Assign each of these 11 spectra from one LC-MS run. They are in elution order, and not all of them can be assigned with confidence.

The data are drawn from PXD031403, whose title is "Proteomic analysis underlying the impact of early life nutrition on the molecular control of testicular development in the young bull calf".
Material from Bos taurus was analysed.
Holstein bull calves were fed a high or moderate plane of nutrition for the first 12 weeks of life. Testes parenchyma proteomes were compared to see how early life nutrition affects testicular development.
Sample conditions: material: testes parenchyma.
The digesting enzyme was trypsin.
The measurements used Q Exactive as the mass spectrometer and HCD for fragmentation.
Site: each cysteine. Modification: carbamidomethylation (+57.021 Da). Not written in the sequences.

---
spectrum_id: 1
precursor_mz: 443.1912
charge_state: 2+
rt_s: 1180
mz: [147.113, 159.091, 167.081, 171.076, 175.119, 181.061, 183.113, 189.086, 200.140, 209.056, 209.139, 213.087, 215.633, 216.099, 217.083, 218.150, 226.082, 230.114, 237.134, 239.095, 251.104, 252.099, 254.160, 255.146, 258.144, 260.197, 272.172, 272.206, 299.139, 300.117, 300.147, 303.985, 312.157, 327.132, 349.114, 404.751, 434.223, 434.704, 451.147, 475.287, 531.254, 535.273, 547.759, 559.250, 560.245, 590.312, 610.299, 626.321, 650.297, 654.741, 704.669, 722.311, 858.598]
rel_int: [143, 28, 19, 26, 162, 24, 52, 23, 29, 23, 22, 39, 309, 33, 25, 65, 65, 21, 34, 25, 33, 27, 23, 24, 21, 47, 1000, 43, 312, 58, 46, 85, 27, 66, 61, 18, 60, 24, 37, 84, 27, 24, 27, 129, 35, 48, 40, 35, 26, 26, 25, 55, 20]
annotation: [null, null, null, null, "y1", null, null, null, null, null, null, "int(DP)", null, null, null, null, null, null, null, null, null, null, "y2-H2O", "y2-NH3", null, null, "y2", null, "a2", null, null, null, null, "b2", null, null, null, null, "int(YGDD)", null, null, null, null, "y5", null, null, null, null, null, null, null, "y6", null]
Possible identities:
* YYGDDPR: 50%
Measured neutral mass: 884.368 Da

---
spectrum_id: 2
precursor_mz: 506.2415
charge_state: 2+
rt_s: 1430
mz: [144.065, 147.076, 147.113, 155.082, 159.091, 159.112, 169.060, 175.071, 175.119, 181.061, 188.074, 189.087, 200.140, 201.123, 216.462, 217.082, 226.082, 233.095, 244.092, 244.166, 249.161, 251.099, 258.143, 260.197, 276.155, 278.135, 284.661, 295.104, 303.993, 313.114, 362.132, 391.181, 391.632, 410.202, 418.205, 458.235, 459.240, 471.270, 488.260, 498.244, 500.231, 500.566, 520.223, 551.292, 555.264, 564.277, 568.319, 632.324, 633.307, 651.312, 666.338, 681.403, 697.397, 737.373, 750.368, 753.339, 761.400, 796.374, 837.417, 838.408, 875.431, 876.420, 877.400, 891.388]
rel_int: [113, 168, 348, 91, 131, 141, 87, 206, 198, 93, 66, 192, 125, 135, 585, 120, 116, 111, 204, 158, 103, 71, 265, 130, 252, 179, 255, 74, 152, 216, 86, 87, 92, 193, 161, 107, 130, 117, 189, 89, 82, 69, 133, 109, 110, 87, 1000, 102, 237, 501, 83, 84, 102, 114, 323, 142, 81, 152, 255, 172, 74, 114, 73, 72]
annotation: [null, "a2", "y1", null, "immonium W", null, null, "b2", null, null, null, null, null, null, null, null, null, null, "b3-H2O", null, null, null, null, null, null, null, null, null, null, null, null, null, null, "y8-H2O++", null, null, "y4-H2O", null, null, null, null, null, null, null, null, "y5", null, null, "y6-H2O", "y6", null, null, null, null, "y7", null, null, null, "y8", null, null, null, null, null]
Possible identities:
* SSSVSSGSWK: 90%
Calculated mass: 1010.4669 Da | Measured neutral mass: 1010.468 Da

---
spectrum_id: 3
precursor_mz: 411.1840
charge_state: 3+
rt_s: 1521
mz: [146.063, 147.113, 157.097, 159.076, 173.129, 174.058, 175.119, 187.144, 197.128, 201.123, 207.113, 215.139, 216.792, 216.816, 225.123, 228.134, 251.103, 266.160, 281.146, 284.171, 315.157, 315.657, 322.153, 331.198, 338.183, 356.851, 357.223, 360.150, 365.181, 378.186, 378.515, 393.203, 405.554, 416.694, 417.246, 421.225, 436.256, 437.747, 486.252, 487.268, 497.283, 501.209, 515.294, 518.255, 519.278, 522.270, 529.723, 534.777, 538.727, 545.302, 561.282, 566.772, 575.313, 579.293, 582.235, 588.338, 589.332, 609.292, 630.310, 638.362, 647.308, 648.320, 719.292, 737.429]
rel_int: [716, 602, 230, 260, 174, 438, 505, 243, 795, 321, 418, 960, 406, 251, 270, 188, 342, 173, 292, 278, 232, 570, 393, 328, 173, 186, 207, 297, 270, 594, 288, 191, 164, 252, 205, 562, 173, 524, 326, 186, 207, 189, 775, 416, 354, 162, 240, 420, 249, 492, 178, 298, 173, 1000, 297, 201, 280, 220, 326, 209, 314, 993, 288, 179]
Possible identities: none found
Measured neutral mass: 1230.530 Da

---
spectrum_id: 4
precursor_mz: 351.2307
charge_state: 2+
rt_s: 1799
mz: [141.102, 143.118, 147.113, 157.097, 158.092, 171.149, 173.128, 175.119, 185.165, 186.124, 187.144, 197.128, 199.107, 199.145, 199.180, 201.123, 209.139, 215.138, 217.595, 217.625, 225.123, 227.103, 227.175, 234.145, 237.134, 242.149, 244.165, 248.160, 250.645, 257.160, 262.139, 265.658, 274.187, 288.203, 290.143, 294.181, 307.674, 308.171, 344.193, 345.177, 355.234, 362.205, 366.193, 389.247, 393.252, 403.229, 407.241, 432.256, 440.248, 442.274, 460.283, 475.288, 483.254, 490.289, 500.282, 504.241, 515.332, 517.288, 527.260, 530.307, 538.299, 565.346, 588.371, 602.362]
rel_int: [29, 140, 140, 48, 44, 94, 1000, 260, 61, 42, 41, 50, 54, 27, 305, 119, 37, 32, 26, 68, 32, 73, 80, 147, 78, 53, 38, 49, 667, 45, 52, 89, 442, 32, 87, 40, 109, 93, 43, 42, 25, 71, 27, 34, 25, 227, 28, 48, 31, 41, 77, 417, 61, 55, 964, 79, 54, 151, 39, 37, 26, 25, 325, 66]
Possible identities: unassigned
Measured neutral mass: 700.447 Da

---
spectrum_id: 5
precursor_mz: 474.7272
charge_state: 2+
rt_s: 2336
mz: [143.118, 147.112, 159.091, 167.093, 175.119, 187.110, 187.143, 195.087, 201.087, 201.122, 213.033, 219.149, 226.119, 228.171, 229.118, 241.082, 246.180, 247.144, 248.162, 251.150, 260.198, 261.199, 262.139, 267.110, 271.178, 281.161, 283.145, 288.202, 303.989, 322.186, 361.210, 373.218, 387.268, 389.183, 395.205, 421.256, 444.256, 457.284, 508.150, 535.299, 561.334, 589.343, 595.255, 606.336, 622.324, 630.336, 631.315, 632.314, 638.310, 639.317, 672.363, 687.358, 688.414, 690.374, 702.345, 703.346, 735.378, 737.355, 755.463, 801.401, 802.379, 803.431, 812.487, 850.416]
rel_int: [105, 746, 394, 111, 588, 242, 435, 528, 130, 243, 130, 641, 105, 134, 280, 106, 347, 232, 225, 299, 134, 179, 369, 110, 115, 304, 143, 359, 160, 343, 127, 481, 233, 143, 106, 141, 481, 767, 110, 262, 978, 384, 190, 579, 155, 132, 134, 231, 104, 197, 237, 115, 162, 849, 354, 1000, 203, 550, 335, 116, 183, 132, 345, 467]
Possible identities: no reliable match
Measured neutral mass: 947.440 Da
Part of the spectrum fits: LHAVNAEESSVLR (3+), giving y1 175.12, b2 251.15, y2 288.20, b3 322.19, y3 387.27, b4 421.26, b5 535.30, y5 561.33, b6 606.34, y6 690.37, b7 735.38

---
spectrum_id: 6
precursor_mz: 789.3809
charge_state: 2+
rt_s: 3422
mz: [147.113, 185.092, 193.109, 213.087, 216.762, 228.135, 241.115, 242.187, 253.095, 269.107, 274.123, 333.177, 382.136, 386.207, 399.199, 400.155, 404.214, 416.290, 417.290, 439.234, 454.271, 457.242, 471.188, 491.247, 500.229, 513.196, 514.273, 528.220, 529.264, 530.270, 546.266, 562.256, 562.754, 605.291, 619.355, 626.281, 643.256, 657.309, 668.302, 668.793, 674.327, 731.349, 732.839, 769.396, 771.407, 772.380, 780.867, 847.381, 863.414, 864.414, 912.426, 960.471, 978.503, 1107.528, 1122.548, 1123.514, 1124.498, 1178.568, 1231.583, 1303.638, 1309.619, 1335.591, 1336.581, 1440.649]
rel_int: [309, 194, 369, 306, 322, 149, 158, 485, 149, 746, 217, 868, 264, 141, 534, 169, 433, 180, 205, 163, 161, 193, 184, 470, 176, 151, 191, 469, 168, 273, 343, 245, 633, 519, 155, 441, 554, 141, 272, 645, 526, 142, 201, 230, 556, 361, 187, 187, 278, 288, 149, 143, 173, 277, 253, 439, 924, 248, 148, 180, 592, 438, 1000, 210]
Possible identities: not identified
Measured neutral mass: 1576.747 Da

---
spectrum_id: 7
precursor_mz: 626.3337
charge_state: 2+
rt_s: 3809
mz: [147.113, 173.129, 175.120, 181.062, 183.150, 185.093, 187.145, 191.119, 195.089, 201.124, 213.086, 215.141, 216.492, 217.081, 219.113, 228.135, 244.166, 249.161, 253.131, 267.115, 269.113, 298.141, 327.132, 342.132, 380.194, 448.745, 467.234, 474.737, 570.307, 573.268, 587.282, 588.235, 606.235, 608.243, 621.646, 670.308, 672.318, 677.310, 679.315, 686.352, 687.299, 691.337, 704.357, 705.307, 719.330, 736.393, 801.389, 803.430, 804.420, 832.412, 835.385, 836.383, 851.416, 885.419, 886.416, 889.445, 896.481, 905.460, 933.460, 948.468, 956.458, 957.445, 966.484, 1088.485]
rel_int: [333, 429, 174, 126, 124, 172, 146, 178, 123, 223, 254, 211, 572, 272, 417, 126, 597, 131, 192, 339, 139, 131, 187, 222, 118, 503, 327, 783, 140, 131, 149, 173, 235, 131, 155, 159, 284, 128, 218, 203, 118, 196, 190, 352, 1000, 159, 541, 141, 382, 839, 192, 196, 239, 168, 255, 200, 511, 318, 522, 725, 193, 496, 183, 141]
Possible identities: none found
Measured neutral mass: 1250.653 Da

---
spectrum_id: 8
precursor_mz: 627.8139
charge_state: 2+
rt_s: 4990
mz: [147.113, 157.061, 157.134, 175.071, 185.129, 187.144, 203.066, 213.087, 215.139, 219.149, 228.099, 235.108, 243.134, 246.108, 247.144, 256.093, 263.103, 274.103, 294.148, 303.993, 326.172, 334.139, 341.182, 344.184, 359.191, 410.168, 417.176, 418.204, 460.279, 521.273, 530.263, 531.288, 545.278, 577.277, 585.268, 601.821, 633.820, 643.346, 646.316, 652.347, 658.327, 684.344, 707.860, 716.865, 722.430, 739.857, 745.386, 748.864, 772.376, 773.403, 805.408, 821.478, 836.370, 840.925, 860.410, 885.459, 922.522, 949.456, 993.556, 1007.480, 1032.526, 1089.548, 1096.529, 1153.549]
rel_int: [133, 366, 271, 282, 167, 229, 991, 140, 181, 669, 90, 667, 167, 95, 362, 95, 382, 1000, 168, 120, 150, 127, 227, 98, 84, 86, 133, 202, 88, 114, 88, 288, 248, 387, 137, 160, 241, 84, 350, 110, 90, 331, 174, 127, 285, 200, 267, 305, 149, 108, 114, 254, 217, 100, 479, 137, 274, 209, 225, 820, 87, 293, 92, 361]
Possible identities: no confident match
Measured neutral mass: 1253.613 Da
Part of the spectrum fits: VFFDVDIGGER (2+), giving b2 247.14, y4 418.20, y5 531.29, y6 646.32, y7 745.39, y8 860.41, y9 1007.48

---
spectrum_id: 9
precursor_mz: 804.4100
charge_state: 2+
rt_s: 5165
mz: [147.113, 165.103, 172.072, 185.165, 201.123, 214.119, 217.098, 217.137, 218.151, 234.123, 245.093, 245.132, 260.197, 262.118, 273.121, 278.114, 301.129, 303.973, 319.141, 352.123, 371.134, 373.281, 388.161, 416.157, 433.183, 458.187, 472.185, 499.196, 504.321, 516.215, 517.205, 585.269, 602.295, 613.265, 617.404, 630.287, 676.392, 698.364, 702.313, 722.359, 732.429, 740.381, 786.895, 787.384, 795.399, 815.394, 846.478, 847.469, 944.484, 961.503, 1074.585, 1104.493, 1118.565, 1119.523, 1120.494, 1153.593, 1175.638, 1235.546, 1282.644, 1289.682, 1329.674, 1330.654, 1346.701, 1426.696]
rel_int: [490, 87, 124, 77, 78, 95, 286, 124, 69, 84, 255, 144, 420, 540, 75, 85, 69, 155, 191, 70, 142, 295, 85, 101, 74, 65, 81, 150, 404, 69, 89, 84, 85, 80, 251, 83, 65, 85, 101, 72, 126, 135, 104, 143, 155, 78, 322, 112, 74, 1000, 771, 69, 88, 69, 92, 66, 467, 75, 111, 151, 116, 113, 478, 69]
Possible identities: no peptide assigned
Measured neutral mass: 1606.805 Da

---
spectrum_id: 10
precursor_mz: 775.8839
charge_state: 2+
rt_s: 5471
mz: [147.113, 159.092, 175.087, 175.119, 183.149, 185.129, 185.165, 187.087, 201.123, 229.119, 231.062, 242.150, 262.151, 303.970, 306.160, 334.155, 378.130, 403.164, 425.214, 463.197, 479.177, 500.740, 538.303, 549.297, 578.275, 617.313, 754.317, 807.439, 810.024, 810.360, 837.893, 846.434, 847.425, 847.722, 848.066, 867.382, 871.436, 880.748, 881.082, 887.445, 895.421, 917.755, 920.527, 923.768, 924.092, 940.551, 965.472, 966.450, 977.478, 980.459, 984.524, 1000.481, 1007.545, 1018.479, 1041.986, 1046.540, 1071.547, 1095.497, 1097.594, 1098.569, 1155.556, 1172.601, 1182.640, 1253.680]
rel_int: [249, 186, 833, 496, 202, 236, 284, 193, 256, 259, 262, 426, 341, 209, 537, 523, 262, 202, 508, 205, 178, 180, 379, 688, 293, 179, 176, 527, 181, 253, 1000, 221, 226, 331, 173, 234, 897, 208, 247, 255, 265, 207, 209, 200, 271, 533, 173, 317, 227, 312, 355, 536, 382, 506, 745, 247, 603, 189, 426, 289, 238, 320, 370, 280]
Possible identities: not identified
Measured neutral mass: 1549.753 Da
Part of the spectrum fits: DDFTSLSM(+15.99)VLYSR (2+), giving y1 175.12, b2 231.06, y2 262.15, b3 378.13, y3 425.21, b4 479.18, y7 871.44, y8 984.52, y9 1071.55, y10 1172.60

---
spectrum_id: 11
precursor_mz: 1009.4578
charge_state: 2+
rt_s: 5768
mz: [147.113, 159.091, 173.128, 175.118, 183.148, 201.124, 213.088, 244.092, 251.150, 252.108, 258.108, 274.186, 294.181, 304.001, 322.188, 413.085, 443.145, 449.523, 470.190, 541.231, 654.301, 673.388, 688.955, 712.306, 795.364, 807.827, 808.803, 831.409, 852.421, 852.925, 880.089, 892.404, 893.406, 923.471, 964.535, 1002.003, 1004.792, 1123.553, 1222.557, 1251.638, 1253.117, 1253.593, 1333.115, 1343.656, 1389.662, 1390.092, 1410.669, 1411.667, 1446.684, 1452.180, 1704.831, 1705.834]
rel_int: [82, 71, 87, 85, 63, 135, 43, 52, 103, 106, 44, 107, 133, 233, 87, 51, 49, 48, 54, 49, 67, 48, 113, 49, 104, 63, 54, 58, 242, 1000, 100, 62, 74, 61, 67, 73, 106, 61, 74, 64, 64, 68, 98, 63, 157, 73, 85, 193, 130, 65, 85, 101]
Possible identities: no peptide assigned
Measured neutral mass: 2016.901 Da